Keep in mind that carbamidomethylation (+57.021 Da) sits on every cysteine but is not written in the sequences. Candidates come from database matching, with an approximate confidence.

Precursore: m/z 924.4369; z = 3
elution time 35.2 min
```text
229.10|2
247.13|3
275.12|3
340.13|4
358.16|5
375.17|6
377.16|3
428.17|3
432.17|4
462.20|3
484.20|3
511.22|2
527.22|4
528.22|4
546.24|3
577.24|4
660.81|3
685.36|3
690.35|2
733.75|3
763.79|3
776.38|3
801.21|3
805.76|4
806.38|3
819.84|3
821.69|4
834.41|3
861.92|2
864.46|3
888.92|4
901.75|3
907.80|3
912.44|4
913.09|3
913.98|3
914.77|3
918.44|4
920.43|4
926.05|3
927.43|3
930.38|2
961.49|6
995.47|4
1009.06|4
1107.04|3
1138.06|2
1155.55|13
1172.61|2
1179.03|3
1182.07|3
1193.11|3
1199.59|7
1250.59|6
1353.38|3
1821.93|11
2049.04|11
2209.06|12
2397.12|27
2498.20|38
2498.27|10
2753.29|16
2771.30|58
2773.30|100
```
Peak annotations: 690.35 y6; 995.47 y9 +GFT; 660.81 y12^2 +TSH; 861.92 y16^2; 1821.93 y17 +V; 2049.04 y19 +QV; 2209.06 y20 +C; 1155.55 y21^2 +T; 2397.12 y22 +S; 2498.20 y23 +T; 375.17 b3 +CLT; 462.20 b4 +S; 888.92 b16^2; 920.43 y8-18; 918.44 precursor-18^3; 2771.30 precursor; 358.16 DEI internal
Best hit: CLTSTCQVVITTSTSHGFTTGDEIR - 90%
PTMs: only the fixed ones
Chemical formula: C114H187N33O43S2
Precursor mass error: -0.5 ppm
Explained intensity: 43%
From protein: TadG/vWA-family protein CpaL (cpaL, A0A0H3C404)
Protein positions: 310-334
Taxon: Caulobacter vibrioides
Observed mass: 2770.289 Da
Stretches of unproven order: C1-L2, Q7-V8, I10-S13, T14-H16, G17-T19, T20-R25

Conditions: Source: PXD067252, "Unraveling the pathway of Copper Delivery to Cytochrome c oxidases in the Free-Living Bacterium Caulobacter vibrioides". The biological material was derived from Caulobacter vibrioides NA1000. Recorded for this sample: strain: NA1000; material: whole cells. The enzyme used for digestion was trypsin. Instrument = timsTOF Pro.